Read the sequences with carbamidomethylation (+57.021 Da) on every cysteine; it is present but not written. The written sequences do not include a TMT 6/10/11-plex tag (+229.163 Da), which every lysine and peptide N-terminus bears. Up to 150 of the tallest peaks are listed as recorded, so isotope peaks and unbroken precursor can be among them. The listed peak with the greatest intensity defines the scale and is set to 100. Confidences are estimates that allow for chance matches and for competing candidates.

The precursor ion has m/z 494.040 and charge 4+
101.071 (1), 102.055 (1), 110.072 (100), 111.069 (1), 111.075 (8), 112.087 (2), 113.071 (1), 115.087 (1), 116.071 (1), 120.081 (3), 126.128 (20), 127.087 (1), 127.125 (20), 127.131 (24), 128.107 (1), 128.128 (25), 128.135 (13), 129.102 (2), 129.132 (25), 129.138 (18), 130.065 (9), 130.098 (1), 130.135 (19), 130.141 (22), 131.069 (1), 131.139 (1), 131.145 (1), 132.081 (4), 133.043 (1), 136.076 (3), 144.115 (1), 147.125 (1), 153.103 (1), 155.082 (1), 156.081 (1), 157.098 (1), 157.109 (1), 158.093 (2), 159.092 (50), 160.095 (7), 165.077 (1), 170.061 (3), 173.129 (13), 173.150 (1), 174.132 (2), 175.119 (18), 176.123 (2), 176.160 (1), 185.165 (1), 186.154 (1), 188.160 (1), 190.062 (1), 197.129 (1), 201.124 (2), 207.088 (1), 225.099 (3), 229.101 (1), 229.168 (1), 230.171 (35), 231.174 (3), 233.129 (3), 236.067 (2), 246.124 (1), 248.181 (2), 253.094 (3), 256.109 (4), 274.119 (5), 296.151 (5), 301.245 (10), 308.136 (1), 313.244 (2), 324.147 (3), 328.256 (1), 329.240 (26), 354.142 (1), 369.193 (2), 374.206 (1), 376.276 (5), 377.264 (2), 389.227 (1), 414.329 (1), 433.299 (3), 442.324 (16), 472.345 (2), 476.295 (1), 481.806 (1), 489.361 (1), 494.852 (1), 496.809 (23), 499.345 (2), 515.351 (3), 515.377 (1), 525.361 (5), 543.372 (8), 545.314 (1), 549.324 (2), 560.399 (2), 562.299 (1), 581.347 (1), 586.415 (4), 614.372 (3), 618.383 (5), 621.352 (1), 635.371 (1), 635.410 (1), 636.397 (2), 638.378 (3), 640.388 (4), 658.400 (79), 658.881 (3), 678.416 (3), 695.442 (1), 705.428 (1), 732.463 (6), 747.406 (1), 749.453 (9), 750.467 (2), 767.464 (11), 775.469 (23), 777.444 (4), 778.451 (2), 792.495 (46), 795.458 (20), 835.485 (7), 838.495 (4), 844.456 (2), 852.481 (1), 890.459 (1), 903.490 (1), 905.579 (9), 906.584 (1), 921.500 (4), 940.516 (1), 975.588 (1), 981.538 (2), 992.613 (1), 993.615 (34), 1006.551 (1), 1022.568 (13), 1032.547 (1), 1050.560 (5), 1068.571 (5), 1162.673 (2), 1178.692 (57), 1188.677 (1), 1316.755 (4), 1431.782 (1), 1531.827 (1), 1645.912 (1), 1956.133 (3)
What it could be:
* VLTDHWSIPYKR	firm, 99%
Modified residues: only the fixed ones
Share of listed intensity explained: 81%
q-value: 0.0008
From protein: Ubiquitin carboxyl-terminal hydrolase 24 (USP24, Q9UPU5)
Organism: Homo sapiens
Order taken from the database: Y10-K11
Fragment matches: 110.072 [imm(H)], 111.075 [imm(H) M+1], 112.087 [imm(R-NH3)], 126.128 [reporter ion], 127.125 [reporter ion], 127.131 [reporter ion], 128.128 [reporter ion], 128.135 [reporter ion], 129.132 [reporter ion], 129.138 [reporter ion], 130.135 [reporter ion], 130.141 [reporter ion], 131.139 [reporter ion], 131.145 [reporter ion], 136.076 [imm(Y)], 157.109 [y(1)-H2O], 158.093 [y(1)-NH3], 159.092 [imm(W)], 160.095 [imm(W) M+1], 173.129 [internal SI-CO], 174.132 [internal SI-CO M+1], 175.119 [y(1)], 176.123 [y(1) M+1], 201.124 [internal SI], 225.099 [internal DH-CO], 230.171 [tag ion], 231.174 [tag ion M+1], 246.124 [internal WS-CO], 253.094 [internal DH], 256.109 [internal WS-H2O], 274.119 [internal WS], 296.151 [internal HW-CO], 301.245 [a(1)], 324.147 [internal HW], 329.240 [b(1)], 354.142 [internal TDH], 374.206 [internal IPY], 389.227 [b(5)-H2O^2], 414.329 [a(2)], 442.324 [b(2)], 496.809 [y(6)^2], 515.351 [y(2)-NH3], 515.377 [a(3)], 525.361 [b(3)-H2O], 543.372 [b(3)], 618.383 [internal PYK], 640.388 [b(4)-H2O], 658.400 [b(4)], 678.416 [y(3)-NH3], 695.442 [y(3)], 767.464 [a(5)], 775.469 [y(4)-NH3], 777.444 [b(5)-H2O], 778.451 [b(5)-H2O M+1], 792.495 [y(4)], 795.458 [b(5)], 905.579 [y(5)], 906.584 [y(5) M+1], 975.588 [y(6)-NH3], 981.538 [b(6)], 992.613 [y(6)], 1050.560 [b(7)-H2O], 1068.571 [b(7)], 1178.692 [y(7)], 1531.827 [y(10)]

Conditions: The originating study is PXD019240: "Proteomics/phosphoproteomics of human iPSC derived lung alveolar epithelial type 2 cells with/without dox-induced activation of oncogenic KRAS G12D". Sample from Homo sapiens. Sample conditions: strain: iPSC line with NKX2-1 GFP and SFTPC tdTomato reporters; material: iPSC-derived alveolar epithelial type 2 cells; genotype: doxycycline-inducible KRAS G12D in AAVS1; extract: whole proteome; tmt mix: doxycycline vs vehicle. The peptides come from proteins digested with trypsin. The experiment used Q Exactive HF-X as its mass spectrometer. Charge deconvolution was applied to those fragments whose charge was readable.